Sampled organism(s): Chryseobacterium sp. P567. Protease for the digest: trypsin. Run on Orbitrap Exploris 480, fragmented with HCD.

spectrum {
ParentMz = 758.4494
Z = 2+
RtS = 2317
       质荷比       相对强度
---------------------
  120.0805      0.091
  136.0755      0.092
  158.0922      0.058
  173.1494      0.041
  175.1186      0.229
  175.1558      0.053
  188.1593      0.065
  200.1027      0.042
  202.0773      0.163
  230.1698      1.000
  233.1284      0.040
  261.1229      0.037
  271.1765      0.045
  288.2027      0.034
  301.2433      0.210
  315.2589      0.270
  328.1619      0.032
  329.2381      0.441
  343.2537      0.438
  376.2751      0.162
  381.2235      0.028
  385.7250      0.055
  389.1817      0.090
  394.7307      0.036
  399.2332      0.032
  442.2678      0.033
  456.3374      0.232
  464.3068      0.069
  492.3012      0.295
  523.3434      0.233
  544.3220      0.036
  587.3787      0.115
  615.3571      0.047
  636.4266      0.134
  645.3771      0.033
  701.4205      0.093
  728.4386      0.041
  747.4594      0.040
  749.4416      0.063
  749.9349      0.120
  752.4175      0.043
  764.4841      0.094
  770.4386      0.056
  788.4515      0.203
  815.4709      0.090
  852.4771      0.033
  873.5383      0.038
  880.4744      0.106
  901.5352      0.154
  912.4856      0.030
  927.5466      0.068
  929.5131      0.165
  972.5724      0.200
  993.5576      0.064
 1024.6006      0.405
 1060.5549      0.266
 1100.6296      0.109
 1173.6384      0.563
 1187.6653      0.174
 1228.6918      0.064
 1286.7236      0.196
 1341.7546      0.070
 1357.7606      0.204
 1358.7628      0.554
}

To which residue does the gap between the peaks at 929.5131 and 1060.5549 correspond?
The observed gap, 131.0418, agrees with the residue mass of methionine (M), 131.0405.

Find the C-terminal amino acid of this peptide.
Arginine, written R.

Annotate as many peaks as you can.
y(1) 175.1186
y(2) 288.2027
y(4) 544.3220
y(5) 615.3571
y(6) 728.4386
y(7) 815.4709
y(8) 929.5131
y(9) 1060.5549
y(10) 1173.6384
b(1) 343.2537
b(2) 456.3374
b(3) 587.3787
b(4) 701.4205
b(5) 788.4515
b(6) 901.5352
b(7) 972.5724
b(8) 1100.6296
b(9) 1228.6918
y(1)-NH3 158.0922
y(2)-NH3 271.1765
y(3)-NH3 399.2332
y(8)-NH3 912.4856
b(5)-H2O 770.4386
a(1) 315.2589
a(6) 873.5383
p-H2O++ 749.4416
p-NH3++ 749.9349
internal AQ 200.1027
internal AQQ 328.1619
tag ion 230.1698

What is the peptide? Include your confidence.
(tmt)-ILMNSLAQQLR, probability 99%

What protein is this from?
Efflux RND transporter periplasmic adaptor subunit (EG352_07700, A0AAD0YUR8, Chryseobacterium indologenes), residues 166 to 176; number of other genes with the same peptide: 3.